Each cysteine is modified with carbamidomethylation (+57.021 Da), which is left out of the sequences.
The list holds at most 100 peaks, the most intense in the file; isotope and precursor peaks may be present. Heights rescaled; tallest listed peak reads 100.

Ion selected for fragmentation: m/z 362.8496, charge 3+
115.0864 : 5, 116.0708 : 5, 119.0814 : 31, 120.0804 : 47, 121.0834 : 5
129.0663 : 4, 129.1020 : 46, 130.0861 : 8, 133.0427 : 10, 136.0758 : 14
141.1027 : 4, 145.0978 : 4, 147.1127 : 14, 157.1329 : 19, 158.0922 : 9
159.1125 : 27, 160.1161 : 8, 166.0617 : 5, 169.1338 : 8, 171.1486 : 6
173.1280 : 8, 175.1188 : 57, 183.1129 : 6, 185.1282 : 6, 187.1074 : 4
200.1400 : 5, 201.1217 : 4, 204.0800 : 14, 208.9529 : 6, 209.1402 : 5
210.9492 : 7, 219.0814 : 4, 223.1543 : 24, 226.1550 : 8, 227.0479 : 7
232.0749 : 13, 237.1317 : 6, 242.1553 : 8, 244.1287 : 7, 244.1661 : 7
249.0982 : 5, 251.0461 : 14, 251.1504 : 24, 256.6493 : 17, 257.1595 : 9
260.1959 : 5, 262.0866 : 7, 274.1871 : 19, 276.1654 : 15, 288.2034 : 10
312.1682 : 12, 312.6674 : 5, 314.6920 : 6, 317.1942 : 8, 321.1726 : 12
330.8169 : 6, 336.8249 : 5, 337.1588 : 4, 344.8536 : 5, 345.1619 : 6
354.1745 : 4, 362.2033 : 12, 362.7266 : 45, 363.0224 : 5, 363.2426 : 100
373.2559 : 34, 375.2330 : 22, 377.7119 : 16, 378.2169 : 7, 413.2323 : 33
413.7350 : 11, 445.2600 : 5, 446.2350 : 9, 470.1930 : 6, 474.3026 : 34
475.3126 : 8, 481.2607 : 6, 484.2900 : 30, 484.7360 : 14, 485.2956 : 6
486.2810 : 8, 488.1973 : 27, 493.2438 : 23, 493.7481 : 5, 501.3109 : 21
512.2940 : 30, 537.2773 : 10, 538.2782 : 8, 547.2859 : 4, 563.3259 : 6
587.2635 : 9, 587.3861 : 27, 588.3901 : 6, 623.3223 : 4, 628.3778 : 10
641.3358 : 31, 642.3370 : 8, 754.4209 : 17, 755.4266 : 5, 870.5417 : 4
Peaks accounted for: 175.1188 (y1 +R) | 276.1654 (y2 +T) | 375.2330 (y3 +V) | 512.2940 (y4 +H) | 256.6493 (y4^2) | 641.3358 (y5 +E) | 321.1726 (y5^2) | 754.4209 (y6 +L) | 377.7119 (y6^2) | 413.2323 (y7^2 +A) | 493.2438 (y8^2 +C) | 262.0866 (b2 +TC) | 158.0922 (y1-17) | 623.3223 (y5-18) | 312.1682 (y5-18^2) | 484.7360 (y8-17^2) | 133.0427 (immonium C(cam)) | 312.6674 (y5-18^2+i) | 378.2169 (y6^2+i) | 413.7350 (y7^2+i) | 493.7481 (y8^2+i) | 642.3370 (y5+i) | 755.4266 (y6+i)
Putative IDs:
1) TCALEHVTR: 99%
Mods: only the fixed ones
Formula: C44H75N15O15S
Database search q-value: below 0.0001
Order taken from the database: none
Looks chimeric with: KDDEVQVVR, 3+, precursor 363.19. Ions: 244.1287 (b2) | 274.1871 (y2) | 373.2559 (y3) | 488.1973 (b4) | 501.3109 (y4) | 587.2635 (b5)

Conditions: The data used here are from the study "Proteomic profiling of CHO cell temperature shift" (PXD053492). Species of origin: Cricetulus griseus. The sample: strain: CHO-K1 (monoclonal antibody producing); material: cells; medium: SFM-II; treatment: temperature shift to 31 °C. Enzymatic digestion was performed using trypsin. Spectra were recorded on Orbitrap Eclipse using HCD fragmentation.